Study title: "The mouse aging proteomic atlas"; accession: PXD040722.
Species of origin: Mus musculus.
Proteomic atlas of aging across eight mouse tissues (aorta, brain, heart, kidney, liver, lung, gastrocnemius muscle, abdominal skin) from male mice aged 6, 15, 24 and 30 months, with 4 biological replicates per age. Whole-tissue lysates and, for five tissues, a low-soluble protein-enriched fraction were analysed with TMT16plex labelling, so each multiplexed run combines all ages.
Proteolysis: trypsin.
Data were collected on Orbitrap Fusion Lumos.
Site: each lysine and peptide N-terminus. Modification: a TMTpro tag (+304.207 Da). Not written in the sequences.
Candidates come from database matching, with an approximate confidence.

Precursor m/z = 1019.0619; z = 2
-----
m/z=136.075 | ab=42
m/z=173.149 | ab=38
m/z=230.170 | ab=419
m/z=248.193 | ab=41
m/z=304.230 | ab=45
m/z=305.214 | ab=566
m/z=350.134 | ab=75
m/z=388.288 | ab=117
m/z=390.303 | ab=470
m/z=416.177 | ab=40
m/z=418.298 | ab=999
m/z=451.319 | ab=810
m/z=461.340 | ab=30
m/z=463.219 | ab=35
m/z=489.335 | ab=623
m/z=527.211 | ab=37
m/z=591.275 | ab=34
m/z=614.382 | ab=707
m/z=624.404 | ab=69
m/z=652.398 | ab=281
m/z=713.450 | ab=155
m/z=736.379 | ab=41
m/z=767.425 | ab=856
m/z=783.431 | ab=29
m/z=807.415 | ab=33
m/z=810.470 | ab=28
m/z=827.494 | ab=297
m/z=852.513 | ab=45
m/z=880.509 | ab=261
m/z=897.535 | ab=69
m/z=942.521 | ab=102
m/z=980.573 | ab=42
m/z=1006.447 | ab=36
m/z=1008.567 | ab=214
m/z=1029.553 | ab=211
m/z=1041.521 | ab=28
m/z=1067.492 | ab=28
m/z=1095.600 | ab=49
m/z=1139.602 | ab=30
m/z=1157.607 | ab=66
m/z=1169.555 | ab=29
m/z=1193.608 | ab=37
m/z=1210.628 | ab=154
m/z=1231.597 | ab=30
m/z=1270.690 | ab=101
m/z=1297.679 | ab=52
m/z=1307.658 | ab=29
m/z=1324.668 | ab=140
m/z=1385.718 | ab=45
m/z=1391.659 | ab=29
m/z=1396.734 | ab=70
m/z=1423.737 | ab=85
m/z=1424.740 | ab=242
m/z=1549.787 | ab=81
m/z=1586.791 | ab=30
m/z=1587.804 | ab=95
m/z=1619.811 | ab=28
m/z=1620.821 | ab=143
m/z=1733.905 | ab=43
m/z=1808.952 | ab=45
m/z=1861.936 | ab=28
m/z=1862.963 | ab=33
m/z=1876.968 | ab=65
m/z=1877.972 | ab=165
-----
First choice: IAYDLQSDNVYK
Estimated confidence: 0.99
Calculated monoisotopic mass: 2036.1076 Da
Error: +0.8 ppm
Explained intensity: 78%
Cleavages seen: 11 of 11
Species: Mus musculus
Order not fixed by the main ion series: none
Marked peaks: immonium Y at 136.075; whole tag at 305.214; AYD internal at 350.134; a1 at 390.303; SDNV internal at 416.177; b1 at 418.298; y1 at 451.319; a2 at 461.340; AYDL internal at 463.219; b2 at 489.335; y2 at 614.382; a3 at 624.404; b3 at 652.398; y3 at 713.450; b4 at 767.425; y4-NH3 at 810.470; y4 at 827.494; a5 at 852.513; b5 at 880.509; y5 at 942.521; a6 at 980.573; b6 at 1008.567; y6 at 1029.553; b7 at 1095.600; y7-H2O at 1139.602; y7 at 1157.607; b8-NH3 at 1193.608; b8 at 1210.628; y8 at 1270.690; b9 at 1324.668; y9 at 1385.718; b10 at 1423.737; b11 at 1586.791; y11 at 1619.811